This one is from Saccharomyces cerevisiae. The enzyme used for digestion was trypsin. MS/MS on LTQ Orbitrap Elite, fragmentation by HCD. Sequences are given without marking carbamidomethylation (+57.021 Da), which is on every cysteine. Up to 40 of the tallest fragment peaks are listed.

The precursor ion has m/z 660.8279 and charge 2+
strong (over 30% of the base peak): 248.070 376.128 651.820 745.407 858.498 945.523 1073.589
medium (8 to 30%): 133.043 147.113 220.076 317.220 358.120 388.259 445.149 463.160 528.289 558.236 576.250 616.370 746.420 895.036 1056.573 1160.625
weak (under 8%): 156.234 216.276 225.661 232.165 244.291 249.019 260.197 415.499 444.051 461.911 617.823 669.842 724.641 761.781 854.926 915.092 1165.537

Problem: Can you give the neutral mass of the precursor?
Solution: With 1.00728 as the proton mass, (m/z − 1.00728) × 2 = 1319.641 Da.

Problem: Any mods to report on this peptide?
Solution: Yep: succinylation on K7.

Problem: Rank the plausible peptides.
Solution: CSQSIEK[Succinyl]AGLK, near certain

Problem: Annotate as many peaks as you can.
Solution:
- a1, 133.043
- y1, 147.113
- a2, 220.076
- b2, 248.070
- y2, 260.197
- y3, 317.220
- b3-H2O, 358.120
- b3, 376.128
- y4, 388.259
- b4-H2O, 445.149
- b4, 463.160
- y9-H2O^2+, 528.289
- b5-H2O, 558.236
- b5, 576.250
- y5, 616.370
- p-H2O^2+, 651.820
- y6, 745.407
- y7, 858.498
- y8, 945.523
- y9-NH3, 1056.573
- y9, 1073.589
- y10, 1160.625

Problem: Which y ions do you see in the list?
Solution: y1, y2, y3, y4, y5, y6, y7, y8, y9 and y10.

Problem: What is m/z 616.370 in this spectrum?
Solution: m/z 616.370 is labelled y5, which refers to the last 5 residues (KAGLK), charge 1+.

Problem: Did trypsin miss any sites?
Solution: Zero missed sites.